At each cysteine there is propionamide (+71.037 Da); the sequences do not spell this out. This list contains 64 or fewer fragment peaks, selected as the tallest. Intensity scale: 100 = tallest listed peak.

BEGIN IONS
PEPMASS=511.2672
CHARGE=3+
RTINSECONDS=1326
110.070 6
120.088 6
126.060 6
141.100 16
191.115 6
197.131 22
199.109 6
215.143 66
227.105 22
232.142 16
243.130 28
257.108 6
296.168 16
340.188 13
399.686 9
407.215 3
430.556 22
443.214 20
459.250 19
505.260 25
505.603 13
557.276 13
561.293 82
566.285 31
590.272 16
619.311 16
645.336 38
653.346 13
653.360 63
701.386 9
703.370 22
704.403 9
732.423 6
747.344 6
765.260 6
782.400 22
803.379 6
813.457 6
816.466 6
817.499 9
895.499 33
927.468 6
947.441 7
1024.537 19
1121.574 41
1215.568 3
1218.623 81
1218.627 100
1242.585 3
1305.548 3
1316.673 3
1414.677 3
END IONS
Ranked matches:
1. EIAPPELEPLHMR [near certain]
PTMs: none | Chemical formula: C68H110N18O20S | Share of listed intensity explained: 62% | Bonds covered: 8 of 12 | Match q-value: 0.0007 | Species: Dicentrarchus labrax
Ions assigned: y3 +HMR (443.214) | y5 +PL (653.360) | y6 +E (782.400) | y7 +L (895.499) | y8 +E (1024.537) | y9 +P (1121.574) | y9 2+ (561.293) | y10 +P (1218.627) | y11 2+ +A (645.336) | b2 +EI (243.130) | b6-H2O (619.311) | a2 (215.143) | parent-H2O 3+ (505.260) | parent-NH3 3+ (505.603) | int. PE-CO (199.109) | int. PE (227.105) | int. PEL (340.188) | int. PPELE (566.285) | imm(H) (110.070)

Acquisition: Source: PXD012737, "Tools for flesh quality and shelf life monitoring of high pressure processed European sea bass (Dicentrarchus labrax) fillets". The sample under study is from Dicentrarchus labrax. Experimental condition: run type: pooled QC. The protease here was trypsin. Analysis was carried out on TripleTOF 5600.